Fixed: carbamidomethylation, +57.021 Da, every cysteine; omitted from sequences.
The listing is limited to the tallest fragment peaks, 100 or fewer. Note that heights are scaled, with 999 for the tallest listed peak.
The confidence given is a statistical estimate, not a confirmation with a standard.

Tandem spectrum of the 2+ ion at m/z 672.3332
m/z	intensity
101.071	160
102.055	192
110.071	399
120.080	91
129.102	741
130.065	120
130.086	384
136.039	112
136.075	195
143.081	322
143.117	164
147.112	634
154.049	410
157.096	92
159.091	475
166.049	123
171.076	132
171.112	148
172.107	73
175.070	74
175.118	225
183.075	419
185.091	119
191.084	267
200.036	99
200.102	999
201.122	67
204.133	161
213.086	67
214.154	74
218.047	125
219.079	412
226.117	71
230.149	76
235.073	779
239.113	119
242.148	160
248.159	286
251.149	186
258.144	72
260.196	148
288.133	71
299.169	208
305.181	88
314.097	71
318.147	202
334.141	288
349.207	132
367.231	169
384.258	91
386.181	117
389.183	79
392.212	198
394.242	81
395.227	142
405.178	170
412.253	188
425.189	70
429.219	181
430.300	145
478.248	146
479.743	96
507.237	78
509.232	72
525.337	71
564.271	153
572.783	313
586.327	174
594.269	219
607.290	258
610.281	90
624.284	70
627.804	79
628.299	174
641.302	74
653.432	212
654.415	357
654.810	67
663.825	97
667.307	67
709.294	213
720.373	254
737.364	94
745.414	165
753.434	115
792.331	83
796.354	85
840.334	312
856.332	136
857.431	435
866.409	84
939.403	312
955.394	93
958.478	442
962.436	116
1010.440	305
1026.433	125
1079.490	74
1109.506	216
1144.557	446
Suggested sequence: AQWTHLEETTK
Match probability: 99%
PTMs: none; Elemental formula: C59H90N16O20; Theoretical neutral mass: 1342.6517 Da; Precursor mass error: +0.1 ppm; Intensity explained: 43%; Bond coverage: 9 of 10; Precursor neutral mass: 1342.652 Da; Residues the ladder does not order: A1-Q2
Peak annotations: 101.071: imm(Q) | 102.055: imm(E) | 110.071: imm(H) | 129.102: y1-H2O | 130.086: y1-NH3 | 147.112: y1 | 159.091: imm(W) | 172.107: a2 | 183.075: b2-NH3 | 200.102: b2 | 230.149: y2-H2O | 248.159: y2 | 349.207: y3 | 386.181: b3 | 425.189: internal-WTH | 429.219: y7^2 | 478.248: y4 | 479.743: y8^2 | 509.232: internal-HLEE | 564.271: y9-NH3^2 | 572.783: y9^2 | 607.290: y5 | 624.284: b5 | 627.804: y10-H2O^2 | 628.299: y10-NH3^2 | 720.373: y6 | 737.364: b6 | 857.431: y7 | 866.409: b7 | 958.478: y8 | 1144.557: y9
Probably co-isolated: SM[Oxidation]VAVMDSDSTGK (2+, m/z 672.29): 204.133: y2 | 235.073: b2 | 305.181: y3 | 334.141: b3 | 392.212: y4 | 405.178: b4 | 507.237: y5 | 594.269: y6 | 709.294: y7 | 840.334: y8 | 939.403: y9 | 1010.440: y10 | 1109.506: y11

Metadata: Taxon: Sparus aurata. Conditions of this sample: material: skin mucus; treatment: hypoxia. Peptides were produced with trypsin as the protease. The instrument was Q Exactive.